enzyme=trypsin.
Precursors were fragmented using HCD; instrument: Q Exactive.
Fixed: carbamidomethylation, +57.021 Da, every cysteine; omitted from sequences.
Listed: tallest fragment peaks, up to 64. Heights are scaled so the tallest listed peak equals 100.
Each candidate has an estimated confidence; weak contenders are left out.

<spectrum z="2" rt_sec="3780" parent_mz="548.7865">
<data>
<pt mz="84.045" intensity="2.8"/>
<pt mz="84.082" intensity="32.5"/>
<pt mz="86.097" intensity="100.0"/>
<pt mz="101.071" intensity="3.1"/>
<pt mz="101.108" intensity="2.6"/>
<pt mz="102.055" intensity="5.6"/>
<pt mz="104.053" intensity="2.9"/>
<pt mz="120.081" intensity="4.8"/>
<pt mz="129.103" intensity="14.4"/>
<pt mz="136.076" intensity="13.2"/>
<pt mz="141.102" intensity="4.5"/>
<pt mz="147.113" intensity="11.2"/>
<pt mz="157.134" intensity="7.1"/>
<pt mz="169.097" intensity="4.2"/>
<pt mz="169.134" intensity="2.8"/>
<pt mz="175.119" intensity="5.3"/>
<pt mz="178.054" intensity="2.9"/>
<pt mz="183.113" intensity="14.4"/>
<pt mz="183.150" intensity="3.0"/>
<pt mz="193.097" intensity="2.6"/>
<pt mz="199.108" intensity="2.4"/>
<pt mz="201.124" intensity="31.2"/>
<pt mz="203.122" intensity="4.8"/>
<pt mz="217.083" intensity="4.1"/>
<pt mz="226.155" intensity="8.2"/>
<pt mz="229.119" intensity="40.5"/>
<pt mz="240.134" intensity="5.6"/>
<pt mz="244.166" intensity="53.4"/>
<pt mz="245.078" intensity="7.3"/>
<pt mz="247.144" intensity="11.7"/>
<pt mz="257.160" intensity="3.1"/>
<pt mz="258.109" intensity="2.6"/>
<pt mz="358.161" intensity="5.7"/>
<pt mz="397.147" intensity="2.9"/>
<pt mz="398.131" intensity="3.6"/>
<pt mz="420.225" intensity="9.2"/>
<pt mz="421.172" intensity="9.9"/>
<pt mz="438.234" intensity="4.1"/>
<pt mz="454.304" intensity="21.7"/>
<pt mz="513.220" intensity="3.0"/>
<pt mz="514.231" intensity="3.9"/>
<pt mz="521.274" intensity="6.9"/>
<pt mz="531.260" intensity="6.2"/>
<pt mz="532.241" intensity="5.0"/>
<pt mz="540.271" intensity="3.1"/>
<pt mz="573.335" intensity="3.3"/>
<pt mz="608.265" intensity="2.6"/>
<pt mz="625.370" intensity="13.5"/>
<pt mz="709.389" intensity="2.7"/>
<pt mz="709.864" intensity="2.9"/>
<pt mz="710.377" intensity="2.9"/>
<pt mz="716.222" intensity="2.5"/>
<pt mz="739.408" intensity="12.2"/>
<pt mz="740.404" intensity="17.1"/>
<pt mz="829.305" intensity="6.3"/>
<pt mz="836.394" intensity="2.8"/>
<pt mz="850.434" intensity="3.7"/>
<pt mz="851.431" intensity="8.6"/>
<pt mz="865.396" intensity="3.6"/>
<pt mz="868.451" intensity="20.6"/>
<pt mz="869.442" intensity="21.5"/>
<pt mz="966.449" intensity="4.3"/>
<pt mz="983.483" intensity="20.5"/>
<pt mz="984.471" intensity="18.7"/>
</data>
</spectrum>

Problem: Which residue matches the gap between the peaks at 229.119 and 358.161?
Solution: A gap of 129.042 fits glutamate (E), residue mass 129.043.

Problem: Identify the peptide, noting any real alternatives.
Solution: LDENGNPLPK
Confidence in the match: 0.99

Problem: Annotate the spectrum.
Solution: imm. E-18 84.045, imm. K-17 84.082, imm. L/I 86.097, imm. K 101.108, imm. E 102.055, y1-18 129.103, y1 147.113, a2 201.124, internal DE-28 217.083, y2-18 226.155, b2 229.119, y2 244.166, internal DE 245.078, b3 358.161, y4 454.304, parent-17^2 540.271, y6 625.370, y7 739.408, y8-18 850.434, y8-17 851.431, y8 868.451, y9-17 966.449, y9 983.483

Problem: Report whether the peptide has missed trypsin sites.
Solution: None present.

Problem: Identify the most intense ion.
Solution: Peak at m/z 86.097, assigned imm. L/I: the immonium ion of leucine or isoleucine.

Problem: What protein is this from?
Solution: tRNA pseudouridine synthase 1 (PUS1, Q12211), residues 59 to 68.